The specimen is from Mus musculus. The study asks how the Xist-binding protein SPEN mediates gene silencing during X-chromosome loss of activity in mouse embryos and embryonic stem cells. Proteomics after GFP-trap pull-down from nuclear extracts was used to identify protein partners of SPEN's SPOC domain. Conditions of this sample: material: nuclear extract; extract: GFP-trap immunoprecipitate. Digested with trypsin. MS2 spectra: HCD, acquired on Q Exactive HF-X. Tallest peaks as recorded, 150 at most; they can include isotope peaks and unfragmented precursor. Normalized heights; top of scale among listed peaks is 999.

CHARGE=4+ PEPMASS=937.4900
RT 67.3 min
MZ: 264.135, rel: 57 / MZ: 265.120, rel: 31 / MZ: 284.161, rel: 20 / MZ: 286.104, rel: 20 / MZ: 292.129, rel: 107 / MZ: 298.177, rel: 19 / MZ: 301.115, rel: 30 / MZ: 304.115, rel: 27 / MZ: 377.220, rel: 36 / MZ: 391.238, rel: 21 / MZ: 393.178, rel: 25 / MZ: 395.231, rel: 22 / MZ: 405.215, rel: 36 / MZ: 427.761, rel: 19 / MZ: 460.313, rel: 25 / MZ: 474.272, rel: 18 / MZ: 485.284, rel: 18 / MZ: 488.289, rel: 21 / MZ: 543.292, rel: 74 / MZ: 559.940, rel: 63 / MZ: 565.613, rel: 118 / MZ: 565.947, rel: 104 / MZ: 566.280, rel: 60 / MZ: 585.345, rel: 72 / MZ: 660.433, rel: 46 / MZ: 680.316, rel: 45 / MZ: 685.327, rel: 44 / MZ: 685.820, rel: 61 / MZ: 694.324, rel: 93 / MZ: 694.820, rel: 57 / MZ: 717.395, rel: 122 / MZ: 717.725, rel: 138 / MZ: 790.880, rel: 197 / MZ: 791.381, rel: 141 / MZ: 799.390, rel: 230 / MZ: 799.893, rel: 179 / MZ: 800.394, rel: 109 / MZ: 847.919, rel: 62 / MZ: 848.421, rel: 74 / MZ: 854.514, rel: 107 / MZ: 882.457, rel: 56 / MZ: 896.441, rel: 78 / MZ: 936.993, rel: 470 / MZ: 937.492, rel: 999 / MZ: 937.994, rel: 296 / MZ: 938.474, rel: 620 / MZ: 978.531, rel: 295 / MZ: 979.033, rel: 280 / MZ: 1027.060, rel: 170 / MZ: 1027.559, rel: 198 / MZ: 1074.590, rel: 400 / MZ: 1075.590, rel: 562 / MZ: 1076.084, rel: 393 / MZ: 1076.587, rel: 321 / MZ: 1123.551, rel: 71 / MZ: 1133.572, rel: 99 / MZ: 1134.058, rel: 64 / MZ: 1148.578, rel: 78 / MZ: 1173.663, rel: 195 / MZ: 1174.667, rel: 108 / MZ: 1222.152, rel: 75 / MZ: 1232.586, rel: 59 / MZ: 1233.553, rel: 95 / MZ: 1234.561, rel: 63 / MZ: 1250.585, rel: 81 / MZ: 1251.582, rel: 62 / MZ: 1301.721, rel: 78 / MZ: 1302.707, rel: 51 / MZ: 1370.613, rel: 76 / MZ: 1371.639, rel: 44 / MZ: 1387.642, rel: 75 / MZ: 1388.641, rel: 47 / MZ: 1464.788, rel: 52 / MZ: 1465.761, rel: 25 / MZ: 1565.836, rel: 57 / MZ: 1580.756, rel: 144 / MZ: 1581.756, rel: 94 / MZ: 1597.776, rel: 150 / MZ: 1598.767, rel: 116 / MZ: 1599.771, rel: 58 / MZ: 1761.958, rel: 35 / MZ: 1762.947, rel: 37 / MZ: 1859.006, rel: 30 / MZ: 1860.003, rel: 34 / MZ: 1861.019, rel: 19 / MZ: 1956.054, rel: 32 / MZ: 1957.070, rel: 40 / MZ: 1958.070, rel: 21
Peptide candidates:
* QYLSSHSSVFNHPLPPPPPVTYQVGYGHLSTLVK - 0.99
Modifications: none
Monoisotopic mass: 3745.9257 Da
Bond coverage: 17 of 33
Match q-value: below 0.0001
Source protein: Cyclin-T2 (Ccnt2, Q7TQK0)
Residues: 646-679
Taxon: Mus musculus
Neutral mass: 3745.931 Da
Residues the ladder does not order: Q1-Y2, S4-N11, P13-L14, P19-V20, G25-Y26, G27-H28, L29-S30, T31-K34
Peak identities:
a2 264.135
internal-TY 265.120
b2 292.129
internal-PVT 298.177
a3 377.220
internal-PPPV 391.238
b7-H2O^2 393.178
internal-PPVT 395.231
b3 405.215
y8^2 427.761
y4 460.313
internal-PPPPV 488.289
b15^3 565.613
b15^3+i 565.947
b15^3+2i 566.280
y6 660.433
b12-H2O^2 685.327
b12-NH3^2 685.820
b12^2 694.324
b12^2+i 694.820
y20^3 717.395
y20^3+i 717.725
b14-NH3^2 790.880
b14-NH3^2+i 791.381
b14^2 799.390
b14^2+i 799.893
b14^2+2i 800.394
b15^2 847.919
b15^2+i 848.421
y8 854.514
b16^2 896.441
p^4 937.492
y18^2 978.531
y18^2+i 979.033
y19^2 1027.060
y19^2+i 1027.559
y10 1074.590
y20^2 1075.590
y20^2+i 1076.084
y20^2+2i 1076.587
b21-NH3^2 1133.572
y11 1173.663
y11+i 1174.667
b11-H2O 1232.586
b11-NH3 1233.553
b11-NH3+i 1234.561
b11 1250.585
b11+i 1251.582
y12 1301.721
b12-NH3 1370.613
b12 1387.642
b12+i 1388.641
y13 1464.788
y14 1565.836
b14-NH3 1580.756
b14-NH3+i 1581.756
b14 1597.776
b14+i 1598.767
b14+2i 1599.771
y16 1761.958
y16+i 1762.947
y17 1859.006
y17+i 1860.003
y17+2i 1861.019
y18 1956.054
y18+i 1957.070
y18+2i 1958.070